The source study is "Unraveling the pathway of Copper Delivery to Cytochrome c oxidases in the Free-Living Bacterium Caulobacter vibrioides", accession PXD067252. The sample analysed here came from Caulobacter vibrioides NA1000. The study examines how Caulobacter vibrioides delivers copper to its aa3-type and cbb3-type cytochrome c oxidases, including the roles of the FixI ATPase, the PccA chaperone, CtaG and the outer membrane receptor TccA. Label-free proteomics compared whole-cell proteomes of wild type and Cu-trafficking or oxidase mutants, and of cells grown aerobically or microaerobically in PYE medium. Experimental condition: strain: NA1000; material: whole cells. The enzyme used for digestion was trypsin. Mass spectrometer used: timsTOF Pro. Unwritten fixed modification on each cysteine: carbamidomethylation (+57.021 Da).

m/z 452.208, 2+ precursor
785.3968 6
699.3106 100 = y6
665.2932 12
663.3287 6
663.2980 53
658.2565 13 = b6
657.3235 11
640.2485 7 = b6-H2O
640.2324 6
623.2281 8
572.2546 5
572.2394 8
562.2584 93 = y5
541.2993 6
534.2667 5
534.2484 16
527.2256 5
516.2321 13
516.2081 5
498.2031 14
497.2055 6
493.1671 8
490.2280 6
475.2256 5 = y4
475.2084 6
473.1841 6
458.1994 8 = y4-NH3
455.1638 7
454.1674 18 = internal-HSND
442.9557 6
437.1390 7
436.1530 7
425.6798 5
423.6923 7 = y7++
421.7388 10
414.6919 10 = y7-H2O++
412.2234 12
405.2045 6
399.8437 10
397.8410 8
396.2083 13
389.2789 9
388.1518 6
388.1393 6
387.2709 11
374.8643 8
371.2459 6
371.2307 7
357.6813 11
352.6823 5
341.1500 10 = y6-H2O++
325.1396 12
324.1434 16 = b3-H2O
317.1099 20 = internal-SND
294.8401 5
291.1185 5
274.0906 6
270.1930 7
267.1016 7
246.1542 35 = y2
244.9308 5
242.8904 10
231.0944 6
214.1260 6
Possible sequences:
- GFHSNDAR, probability 0.99
PTMs: none | Elemental formula: C37H54N14O13 | Explained intensity: 44% | Source protein: TonB-dependent receptor (CCNA_01203, A0A0H3C6R8) | Organism: Caulobacter vibrioides | Observed mass: 902.401 Da